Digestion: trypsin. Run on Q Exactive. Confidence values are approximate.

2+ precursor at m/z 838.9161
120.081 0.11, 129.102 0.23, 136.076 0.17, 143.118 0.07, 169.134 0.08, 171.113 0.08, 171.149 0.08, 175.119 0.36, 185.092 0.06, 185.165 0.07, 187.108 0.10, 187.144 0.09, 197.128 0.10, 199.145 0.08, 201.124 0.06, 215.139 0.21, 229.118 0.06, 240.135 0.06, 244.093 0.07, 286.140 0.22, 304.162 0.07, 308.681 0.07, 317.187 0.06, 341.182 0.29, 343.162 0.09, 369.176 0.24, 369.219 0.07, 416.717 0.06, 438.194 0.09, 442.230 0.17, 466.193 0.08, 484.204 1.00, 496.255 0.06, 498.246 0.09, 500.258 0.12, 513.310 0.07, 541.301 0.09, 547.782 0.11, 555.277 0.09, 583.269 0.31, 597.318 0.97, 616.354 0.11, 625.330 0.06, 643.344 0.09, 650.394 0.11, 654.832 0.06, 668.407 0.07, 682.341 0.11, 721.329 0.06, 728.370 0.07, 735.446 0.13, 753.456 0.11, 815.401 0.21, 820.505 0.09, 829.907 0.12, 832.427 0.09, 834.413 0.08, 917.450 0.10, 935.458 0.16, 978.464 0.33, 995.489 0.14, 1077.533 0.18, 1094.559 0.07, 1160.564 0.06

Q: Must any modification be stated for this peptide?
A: Yes, cyclisation to pyroglutamate on the N-terminus.

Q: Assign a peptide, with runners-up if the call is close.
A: [Gln->pyro-Glu]-QSGLDVVYSEVGRER
Est. probability: 0.99

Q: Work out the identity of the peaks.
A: y1+ (175.119) | y2+ (304.162) | y5+ (616.354) | y7+ (832.427) | y7++ (416.717) | y8+ (995.489) | y8++ (498.246) | y9+ (1094.559) | y9++ (547.782) | y10++ (597.318) | y11++ (654.832) | b4+ (369.176) | b5+ (484.204) | b6+ (583.269) | b7+ (682.341) | y4-NH3+ (500.258) | y6-NH3+ (728.370) | y7-NH3+ (815.401) | y8-NH3+ (978.464) | y9-NH3+ (1077.533) | b5-H2O+ (466.193) | a4+ (341.182) | a6+ (555.277) | p-H2O++ (829.907) | GL-CO internal (143.118) | GL internal (171.113) | VV-CO internal (171.149) | VV internal (199.145) | LD-CO internal (201.124) | LD internal (229.118) | GLD internal (286.140) | immonium Y (136.076)

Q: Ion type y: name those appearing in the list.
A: y1, y2, y5, y7, y8, y9, y10 and y11.

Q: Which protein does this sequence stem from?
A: RRM domain-containing protein (CC77DRAFT_1057555, A0A177DZC4, Alternaria alternata), residues 124 to 138; it is shared, with other genes numbering 1.

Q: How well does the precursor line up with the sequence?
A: A theoretical m/z of 838.9156 puts the error at +0.6 ppm.

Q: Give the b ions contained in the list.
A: b4, b5, b6 and b7.